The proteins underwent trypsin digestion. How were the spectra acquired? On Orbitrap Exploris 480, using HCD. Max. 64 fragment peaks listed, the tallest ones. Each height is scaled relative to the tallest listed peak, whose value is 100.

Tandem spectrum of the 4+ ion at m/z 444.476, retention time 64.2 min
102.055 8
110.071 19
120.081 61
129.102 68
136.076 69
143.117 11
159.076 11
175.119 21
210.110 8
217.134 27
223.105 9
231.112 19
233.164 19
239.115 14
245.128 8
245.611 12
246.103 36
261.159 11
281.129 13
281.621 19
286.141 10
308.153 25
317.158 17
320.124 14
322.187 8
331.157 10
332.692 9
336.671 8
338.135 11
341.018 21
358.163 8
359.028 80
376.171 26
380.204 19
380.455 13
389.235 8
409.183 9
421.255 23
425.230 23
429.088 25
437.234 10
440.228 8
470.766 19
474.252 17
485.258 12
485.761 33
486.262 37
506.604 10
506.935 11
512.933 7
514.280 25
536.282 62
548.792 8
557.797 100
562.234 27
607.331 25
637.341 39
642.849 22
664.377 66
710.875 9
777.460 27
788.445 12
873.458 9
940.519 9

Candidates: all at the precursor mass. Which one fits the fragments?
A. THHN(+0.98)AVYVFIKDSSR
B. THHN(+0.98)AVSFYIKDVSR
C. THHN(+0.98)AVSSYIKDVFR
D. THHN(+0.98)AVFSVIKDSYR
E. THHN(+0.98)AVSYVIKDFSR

Option: C; peptide: THHN(+0.98)AVSSYIKDVFR.

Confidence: firm, 98%
Annotation: y_1 +R at 175.119; y_2 +F at 322.187; y_3 +V at 421.255; y_4 +D at 536.282; y_5 +K at 664.377; y_5^2 at 332.692; y_6 +I at 777.460; y_6^2 at 389.235; y_7 +Y at 940.519; y_7^2 at 470.766; y_8^2 +S at 514.280; y_9^2 +S at 557.797; y_10^2 +V at 607.331; y_11^2 +A at 642.849; y_13^3 +HN(+0.98) at 512.933; b_2 +TH at 239.115; b_3 +H at 376.171; b_4^2 +N(+0.98) at 246.103; b_5 +A at 562.234; b_5^2 at 281.621; b_6^2 +V at 331.157; y_9-H2O^2 at 548.792; b_3-H2O at 358.163; b_8-H2O^2 at 409.183; internal N(+0.98)AV at 286.141; internal SSY-H2O at 320.124; internal SSY at 338.135; imm(H) at 110.071; imm(F) at 120.081; imm(Y) at 136.076